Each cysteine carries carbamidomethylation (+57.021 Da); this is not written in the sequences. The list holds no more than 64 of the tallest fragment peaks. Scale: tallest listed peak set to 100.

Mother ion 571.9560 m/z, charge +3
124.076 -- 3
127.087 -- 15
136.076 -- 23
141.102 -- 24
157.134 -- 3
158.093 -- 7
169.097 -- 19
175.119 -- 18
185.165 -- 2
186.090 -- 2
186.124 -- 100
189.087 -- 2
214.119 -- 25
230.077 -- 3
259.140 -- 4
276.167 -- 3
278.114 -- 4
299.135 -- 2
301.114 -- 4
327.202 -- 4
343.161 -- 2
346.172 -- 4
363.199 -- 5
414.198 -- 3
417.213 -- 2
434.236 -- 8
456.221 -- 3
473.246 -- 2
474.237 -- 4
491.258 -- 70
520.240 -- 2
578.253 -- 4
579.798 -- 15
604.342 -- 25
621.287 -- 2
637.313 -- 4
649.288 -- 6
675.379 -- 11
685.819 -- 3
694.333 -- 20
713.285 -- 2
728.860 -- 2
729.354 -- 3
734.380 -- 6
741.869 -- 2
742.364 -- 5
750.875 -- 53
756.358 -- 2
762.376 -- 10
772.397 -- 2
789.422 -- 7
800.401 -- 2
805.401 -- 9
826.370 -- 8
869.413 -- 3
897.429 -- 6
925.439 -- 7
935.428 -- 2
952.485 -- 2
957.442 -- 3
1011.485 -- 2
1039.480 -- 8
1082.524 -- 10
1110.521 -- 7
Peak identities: 175.119 y1+ | 276.167 y2+ | 363.199 y3+ | 434.236 y4+ | 491.258 y5+ | 604.342 y6+ | 675.379 y7+ | 789.422 y8+ | 952.485 y9+ | 637.313 y12++ | 694.333 y13++ | 750.875 y14++ | 214.119 b2+ | 327.202 b3+ | 578.253 b5+ | 649.288 b6+ | 762.376 b7+ | 925.439 b8+ | 1039.480 b9+ | 1110.521 b10+ | 158.093 y1-NH3+ | 259.140 y2-NH3+ | 346.172 y3-NH3+ | 417.213 y4-NH3+ | 473.246 y5-H2O+ | 772.397 y8-NH3+ | 685.819 y13-NH3++ | 741.869 y14-H2O++ | 742.364 y14-NH3++ | 186.124 a2+ | 734.380 a7+ | 1011.485 a9+ | 1082.524 a10+ | 189.087 int(ST) | 278.114 int(YN) | 136.076 immonium Y
Hits: {"NVINDAIYNALGASTR + a sodium ion in place of a proton (+21.982 Da) (site open)": "90%"}
Measured neutral mass: 1712.846 Da

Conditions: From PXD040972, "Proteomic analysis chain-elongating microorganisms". Protein cleavage by trypsin. Mass spectrometer: Q Exactive. Fragmentation method: HCD.